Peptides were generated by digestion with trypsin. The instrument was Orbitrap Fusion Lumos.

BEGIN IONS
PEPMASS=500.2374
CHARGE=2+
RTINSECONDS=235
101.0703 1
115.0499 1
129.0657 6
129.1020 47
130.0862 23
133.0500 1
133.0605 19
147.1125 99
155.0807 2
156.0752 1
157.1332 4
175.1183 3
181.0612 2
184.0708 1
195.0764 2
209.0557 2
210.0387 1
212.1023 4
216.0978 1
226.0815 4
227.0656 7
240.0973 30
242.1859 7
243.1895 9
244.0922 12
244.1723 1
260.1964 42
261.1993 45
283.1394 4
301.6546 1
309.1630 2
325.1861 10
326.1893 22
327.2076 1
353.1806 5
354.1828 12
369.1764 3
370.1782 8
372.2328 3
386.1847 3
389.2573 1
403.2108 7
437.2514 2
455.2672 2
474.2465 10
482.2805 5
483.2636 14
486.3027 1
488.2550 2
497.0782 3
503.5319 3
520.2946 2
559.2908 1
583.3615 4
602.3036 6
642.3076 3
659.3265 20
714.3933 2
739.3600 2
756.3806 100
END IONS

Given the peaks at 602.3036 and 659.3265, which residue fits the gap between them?
The peaks are 57.0229 apart, matching glycine (G) with residue mass 57.0215.

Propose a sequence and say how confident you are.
{"DQPGQAPMR": "99%"}

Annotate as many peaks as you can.
imm Q = 101.0703 | y1 = 175.1183 | a2 = 216.0978 | b2-H2O = 226.0815 | b2-NH3 = 227.0656 | b2 = 244.0922 | internal QPG = 283.1394 | y5(2+) = 301.6546 | y7-NH3(2+) = 370.1782 | y3-NH3 = 386.1847 | y3 = 403.2108 | y4 = 474.2465 | y5 = 602.3036 | y6-NH3 = 642.3076 | y6 = 659.3265 | y7-NH3 = 739.3600 | y7 = 756.3806

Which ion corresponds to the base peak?
At m/z 756.3806 the ion is y7, which denotes the last 7 residues (PGQAPMR), charge 1+.

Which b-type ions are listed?
b2.

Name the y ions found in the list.
y1, y3, y4, y5, y6 and y7.